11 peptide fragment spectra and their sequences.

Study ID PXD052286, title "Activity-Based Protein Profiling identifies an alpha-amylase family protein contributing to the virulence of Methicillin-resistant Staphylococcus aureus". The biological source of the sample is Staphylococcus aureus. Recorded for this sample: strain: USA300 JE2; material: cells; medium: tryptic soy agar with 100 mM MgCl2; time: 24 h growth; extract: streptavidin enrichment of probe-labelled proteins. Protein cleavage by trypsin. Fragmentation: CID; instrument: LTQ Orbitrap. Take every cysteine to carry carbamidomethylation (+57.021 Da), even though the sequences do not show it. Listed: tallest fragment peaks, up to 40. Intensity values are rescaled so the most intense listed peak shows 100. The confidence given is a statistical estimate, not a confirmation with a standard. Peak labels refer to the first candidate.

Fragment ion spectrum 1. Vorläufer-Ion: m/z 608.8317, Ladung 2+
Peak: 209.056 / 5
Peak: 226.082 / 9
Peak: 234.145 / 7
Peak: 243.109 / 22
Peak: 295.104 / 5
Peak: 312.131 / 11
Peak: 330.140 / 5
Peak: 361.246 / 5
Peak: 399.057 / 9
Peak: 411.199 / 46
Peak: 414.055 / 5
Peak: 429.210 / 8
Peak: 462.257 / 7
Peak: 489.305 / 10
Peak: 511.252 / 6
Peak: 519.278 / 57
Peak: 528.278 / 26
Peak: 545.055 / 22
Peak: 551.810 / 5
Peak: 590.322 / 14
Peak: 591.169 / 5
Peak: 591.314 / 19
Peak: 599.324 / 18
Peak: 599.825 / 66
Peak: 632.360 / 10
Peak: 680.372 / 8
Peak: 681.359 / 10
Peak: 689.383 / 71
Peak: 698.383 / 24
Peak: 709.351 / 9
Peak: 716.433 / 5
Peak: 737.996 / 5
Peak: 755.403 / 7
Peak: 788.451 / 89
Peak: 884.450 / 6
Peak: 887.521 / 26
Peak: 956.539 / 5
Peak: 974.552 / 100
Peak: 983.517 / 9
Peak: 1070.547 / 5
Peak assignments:
ion	m/z
y2	234.145
y4	462.257
y5	519.278
y6	632.360
y7	689.383
y8	788.451
y9	887.521
y10	974.552
y11++	551.810
b2	243.109
b3	330.140
b4	429.210
b5	528.278
b7	698.383
b8	755.403
b9	884.450
b10	983.517
b11	1070.547
y10-H2O	956.539
b2-NH3	226.082
b3-H2O	312.131
b4-H2O	411.199
b5-NH3	511.252
b7-H2O	680.372
b7-NH3	681.359
prec-H2O++	599.825
Possible sequences:
* NQSVVGIGEVSK, secure
PTMs: none
Explained intensity: 83%
Order not fixed by the main ion series: none

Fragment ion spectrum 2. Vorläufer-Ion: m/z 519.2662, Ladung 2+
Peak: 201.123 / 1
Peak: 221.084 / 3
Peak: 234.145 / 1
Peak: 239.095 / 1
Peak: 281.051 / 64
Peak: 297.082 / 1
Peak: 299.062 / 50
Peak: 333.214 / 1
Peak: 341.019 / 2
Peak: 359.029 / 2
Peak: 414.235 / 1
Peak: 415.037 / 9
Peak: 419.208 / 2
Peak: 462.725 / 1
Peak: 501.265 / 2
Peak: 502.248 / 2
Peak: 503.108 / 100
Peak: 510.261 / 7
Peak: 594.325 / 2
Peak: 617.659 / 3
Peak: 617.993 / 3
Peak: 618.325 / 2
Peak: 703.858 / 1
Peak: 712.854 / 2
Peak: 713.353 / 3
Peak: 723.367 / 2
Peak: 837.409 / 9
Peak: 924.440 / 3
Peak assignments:
ion	m/z
y2	234.145
y3	333.214
y5	594.325
y6	723.367
y7	837.409
y7++	419.208
y8	924.440
y8++	462.725
b2	201.123
prec-H2O++	510.261
Possible sequences:
* LSNENFVSK, probable
PTMs: none
Explained intensity: 11%
Order not fixed by the main ion series: N5-F6, S8-K9

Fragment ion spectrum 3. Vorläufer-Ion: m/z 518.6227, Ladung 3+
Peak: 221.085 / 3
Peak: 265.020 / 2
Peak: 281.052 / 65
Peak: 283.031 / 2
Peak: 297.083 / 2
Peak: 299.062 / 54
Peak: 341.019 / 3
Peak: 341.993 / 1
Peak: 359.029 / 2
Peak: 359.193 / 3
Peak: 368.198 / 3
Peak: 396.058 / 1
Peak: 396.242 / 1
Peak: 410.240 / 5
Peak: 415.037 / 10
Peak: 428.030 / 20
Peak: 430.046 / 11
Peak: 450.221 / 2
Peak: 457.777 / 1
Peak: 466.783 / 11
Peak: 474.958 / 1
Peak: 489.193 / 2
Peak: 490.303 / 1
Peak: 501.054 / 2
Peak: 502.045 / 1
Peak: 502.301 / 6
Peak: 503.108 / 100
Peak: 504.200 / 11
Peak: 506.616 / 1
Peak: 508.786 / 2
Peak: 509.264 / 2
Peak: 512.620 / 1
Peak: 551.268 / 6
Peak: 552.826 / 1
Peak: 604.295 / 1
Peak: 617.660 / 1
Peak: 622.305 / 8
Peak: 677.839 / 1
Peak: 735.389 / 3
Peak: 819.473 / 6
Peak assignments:
ion	m/z
y4	450.221
y5	551.268
y6	622.305
y7	735.389
y7++	368.198
b8	819.473
b8++	410.240
b9++	466.783
b10++	502.301
b11++	552.826
y6-H2O	604.295
y7-H2O++	359.193
b9-H2O++	457.777
prec-H2O+++	512.620
Possible sequences:
* ITHLPTGVIATSSEK, probable
PTMs: none
Explained intensity: 16%
Order not fixed by the main ion series: I1-V8, S12-K15

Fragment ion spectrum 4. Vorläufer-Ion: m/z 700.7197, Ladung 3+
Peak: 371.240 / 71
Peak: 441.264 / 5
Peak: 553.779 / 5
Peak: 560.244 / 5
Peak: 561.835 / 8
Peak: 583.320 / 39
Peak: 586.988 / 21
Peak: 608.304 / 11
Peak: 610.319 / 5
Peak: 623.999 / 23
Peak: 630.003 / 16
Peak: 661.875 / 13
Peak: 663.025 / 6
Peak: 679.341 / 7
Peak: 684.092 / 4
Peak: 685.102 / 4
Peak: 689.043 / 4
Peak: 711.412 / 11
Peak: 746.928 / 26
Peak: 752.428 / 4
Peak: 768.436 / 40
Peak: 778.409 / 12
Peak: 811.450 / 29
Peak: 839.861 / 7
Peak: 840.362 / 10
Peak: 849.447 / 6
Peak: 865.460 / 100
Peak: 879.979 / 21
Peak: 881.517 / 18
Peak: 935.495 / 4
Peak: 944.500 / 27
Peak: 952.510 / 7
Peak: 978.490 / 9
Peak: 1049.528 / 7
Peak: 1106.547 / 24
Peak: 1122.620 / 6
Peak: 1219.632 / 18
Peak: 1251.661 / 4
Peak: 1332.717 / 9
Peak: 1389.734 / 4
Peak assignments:
ion	m/z
y3	371.240
y5	583.320
y6	711.412
y7	768.436
y8	881.517
y8++	441.264
y11++	561.835
y13++	661.875
y15++	746.928
y16++	811.450
y17++	879.979
y17+++	586.988
y18++	944.500
y18+++	630.003
y19+++	663.025
b5	608.304
b6	679.341
b7	778.409
b8	849.447
b9	978.490
b10	1049.528
b11	1106.547
b11++	553.779
b12	1219.632
b12++	610.319
b13	1332.717
b14	1389.734
b17++	865.460
y18-H2O++	935.495
Possible sequences:
* LVEHEAVAEAGIIGKPDPVR, secure
PTMs: none
Explained intensity: 88%
Order not fixed by the main ion series: P16-D17, P18-R20

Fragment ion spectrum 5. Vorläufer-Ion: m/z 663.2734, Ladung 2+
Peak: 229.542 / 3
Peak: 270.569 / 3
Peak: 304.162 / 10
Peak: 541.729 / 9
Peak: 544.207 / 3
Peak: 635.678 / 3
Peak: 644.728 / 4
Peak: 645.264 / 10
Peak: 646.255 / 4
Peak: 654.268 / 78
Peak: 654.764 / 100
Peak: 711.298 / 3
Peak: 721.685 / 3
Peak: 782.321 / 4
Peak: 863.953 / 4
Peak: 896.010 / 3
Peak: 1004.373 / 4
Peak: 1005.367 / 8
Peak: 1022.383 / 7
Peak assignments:
ion	m/z
y2	304.162
y5	711.298
y6	782.321
y8++	541.729
b4	544.207
b8	1022.383
b8-H2O	1004.373
b8-NH3	1005.367
prec-H2O++	654.268
prec-NH3++	654.764
Possible sequences:
* QDHYAYEDER, probable
PTMs: none
Explained intensity: 86%
Order not fixed by the main ion series: Q1-D2, H3-Y4, Y6-D8, E9-R10

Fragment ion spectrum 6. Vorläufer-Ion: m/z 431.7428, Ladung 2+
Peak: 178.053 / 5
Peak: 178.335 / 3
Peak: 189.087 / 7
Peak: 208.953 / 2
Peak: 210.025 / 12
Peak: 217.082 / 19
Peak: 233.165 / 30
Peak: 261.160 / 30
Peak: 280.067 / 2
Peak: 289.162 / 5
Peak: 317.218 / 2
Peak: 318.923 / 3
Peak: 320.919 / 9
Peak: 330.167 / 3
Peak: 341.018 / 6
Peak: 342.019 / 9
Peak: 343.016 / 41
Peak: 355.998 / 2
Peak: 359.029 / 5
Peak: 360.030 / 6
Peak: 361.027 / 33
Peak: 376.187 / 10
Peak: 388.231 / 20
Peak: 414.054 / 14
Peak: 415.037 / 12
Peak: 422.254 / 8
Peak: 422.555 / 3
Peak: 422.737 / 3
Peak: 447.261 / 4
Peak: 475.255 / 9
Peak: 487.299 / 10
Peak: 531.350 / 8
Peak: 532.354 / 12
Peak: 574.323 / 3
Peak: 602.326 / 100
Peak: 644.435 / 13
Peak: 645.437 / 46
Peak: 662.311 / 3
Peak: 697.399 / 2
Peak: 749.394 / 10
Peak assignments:
ion	m/z
y2	289.162
y3	388.231
y4	487.299
y5	602.326
y6	749.394
b2	261.160
b3	376.187
b4	475.255
b5	574.323
a2	233.165
a4	447.261
prec-H2O++	422.737
Possible sequences:
* IFDVVNR, secure
PTMs: none
Explained intensity: 45%
Order not fixed by the main ion series: N6-R7

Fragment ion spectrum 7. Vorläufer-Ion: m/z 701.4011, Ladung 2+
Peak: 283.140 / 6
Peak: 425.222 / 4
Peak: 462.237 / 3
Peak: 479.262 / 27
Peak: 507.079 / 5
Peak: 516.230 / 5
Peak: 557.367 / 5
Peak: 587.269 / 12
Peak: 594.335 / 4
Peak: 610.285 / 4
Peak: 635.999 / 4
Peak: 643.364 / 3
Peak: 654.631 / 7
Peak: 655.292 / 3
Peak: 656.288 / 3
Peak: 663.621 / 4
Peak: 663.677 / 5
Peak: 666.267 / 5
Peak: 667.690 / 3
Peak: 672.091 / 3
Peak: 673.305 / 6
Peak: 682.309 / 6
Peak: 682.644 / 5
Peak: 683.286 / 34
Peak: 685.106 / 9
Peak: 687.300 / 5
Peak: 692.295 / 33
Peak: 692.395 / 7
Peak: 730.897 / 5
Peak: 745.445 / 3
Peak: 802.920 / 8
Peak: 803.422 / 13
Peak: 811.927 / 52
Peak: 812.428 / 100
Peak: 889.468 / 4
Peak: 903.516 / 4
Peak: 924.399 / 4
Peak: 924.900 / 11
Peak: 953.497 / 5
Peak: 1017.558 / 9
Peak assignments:
ion	m/z
y5	557.367
y7	745.445
y9	903.516
y10	1017.558
y12++	594.335
prec-H2O++	692.395
Possible sequences:
* TIAVNGTSTPILSK, probable
PTMs: none
Explained intensity: 7%
Order not fixed by the main ion series: T1-I2, A3-V4, G6-T7, S8-T9, P10-K14

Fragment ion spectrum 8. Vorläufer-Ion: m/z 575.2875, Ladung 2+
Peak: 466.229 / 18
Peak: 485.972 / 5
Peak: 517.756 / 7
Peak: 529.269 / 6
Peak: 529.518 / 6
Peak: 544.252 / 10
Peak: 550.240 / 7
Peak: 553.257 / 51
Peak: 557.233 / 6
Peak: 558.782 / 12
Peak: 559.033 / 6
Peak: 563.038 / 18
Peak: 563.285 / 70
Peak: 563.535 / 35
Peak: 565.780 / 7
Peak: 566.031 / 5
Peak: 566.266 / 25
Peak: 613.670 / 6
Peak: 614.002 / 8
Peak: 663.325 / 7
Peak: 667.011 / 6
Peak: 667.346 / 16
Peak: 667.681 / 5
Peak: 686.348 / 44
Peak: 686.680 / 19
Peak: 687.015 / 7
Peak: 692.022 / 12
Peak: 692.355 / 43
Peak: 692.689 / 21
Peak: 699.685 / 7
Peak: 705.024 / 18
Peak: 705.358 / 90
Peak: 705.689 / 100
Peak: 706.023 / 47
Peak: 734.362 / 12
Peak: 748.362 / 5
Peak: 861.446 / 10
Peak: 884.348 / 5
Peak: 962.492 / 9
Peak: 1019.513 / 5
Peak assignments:
ion	m/z
y5	550.240
y6	663.325
y7	734.362
Possible sequences:
* STNIAINGM[Oxidation]GR, probable
PTMs: oxidation on M9
Explained intensity: 3%
Order not fixed by the main ion series: S1-I4, N7-R11

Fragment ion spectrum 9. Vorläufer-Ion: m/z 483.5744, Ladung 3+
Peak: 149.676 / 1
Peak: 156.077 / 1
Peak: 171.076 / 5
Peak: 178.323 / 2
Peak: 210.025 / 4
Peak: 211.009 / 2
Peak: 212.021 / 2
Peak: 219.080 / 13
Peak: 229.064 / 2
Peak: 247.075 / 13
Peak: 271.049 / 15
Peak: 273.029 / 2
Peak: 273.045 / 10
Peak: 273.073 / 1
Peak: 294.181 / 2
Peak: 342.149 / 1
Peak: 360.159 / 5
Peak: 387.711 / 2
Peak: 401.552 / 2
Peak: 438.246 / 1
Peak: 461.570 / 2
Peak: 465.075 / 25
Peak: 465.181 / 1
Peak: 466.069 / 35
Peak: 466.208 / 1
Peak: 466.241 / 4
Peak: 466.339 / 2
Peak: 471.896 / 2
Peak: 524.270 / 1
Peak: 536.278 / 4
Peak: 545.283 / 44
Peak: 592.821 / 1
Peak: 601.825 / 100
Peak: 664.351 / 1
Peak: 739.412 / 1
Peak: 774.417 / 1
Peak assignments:
ion	m/z
y2	294.181
y4	524.270
y6	774.417
y6++	387.711
y9++	545.283
y10++	601.825
y10+++	401.552
b2	247.075
b3	360.159
y9-H2O++	536.278
y10-H2O++	592.821
b2-H2O	229.064
b3-H2O	342.149
a2	219.080
Possible sequences:
* DMIESVLHTEFK, probable
PTMs: none
Explained intensity: 61%
Order not fixed by the main ion series: D1-M2, E4-V6, L7-H8, T9-E10, F11-K12

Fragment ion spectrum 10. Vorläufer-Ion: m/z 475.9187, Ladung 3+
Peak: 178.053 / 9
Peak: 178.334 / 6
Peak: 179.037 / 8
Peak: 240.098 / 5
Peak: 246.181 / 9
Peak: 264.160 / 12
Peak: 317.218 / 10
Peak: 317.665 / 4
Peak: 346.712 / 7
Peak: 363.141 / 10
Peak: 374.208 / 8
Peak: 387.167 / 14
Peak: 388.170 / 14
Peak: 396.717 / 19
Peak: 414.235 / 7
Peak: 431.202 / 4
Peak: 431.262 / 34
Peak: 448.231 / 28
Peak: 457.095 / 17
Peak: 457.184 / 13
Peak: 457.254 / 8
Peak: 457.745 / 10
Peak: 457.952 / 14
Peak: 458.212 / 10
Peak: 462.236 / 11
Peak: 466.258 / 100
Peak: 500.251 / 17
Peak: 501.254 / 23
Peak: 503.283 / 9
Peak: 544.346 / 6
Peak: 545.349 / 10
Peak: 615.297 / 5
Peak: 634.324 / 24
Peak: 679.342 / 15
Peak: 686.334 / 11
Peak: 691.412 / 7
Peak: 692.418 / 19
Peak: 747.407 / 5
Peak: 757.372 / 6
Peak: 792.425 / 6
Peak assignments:
ion	m/z
y4	503.283
y5	634.324
y5++	317.665
y6	747.407
y6++	374.208
b6	679.342
b7	792.425
b7++	396.717
b8++	462.236
Possible sequences:
* LHIDEALMNELK, probable
PTMs: none
Explained intensity: 18%
Order not fixed by the main ion series: L1-A6, N9-K12

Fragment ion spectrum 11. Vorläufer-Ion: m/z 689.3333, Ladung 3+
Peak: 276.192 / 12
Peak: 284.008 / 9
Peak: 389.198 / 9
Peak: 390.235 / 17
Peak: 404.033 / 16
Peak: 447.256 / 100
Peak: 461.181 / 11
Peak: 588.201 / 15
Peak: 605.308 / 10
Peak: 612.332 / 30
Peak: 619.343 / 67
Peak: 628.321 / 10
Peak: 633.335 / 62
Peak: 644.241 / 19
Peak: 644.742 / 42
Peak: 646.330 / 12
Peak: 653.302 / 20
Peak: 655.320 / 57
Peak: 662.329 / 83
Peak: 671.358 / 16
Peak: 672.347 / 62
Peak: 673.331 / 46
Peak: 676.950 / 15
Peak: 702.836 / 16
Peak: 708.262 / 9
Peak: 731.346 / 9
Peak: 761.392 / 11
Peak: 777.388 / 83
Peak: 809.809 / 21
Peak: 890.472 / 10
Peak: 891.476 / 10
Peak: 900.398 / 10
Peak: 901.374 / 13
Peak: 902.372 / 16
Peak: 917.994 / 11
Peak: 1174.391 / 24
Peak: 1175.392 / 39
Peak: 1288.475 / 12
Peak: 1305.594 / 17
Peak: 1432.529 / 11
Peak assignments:
ion	m/z
y6	605.308
y7	662.329
y8	761.392
b4	447.256
b7	777.388
b12	1305.594
Possible sequences:
* ISVFSENNDIDAVGACVGAK, probable
PTMs: only the fixed ones
Explained intensity: 29%
Order not fixed by the main ion series: I1-F4, S5-N7, N8-A12, A15-K20